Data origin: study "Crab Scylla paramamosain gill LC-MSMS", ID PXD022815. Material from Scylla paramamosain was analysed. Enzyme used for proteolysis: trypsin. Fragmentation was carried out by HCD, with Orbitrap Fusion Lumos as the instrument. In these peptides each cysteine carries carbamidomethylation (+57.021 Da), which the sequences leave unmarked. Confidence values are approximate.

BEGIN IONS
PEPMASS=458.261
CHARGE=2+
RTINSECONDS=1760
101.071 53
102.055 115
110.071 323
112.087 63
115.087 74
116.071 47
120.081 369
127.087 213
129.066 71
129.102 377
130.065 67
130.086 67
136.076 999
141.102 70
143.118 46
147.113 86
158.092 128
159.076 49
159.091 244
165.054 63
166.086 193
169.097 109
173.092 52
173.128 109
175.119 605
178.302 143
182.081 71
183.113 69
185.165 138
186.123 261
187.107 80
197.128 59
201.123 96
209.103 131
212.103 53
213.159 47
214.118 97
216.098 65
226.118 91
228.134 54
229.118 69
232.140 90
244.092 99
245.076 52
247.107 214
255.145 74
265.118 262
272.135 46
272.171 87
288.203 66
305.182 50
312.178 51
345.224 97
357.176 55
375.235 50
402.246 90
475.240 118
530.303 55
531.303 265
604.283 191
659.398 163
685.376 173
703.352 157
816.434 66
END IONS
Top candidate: NVK[Carbamyl]WLGR [65%]; [Carbamyl]-NVKWLGR [20%]; another sequence or form [15%]
From protein: Sulfite oxidase (O3P69_018271, A0AAW0TIW0)
Protein positions: 367-373
Observed mass: 914.507 Da
Explained peaks (first sequence): y1 (175.119) | y2 (232.140) | y3 (345.224) | y4 (531.303) | b2 (214.118) | y1-NH3 (158.092) | y5-NH3 (685.376) | a2 (186.123) | Imm-R-NH3 (112.087) | Imm-W (159.091)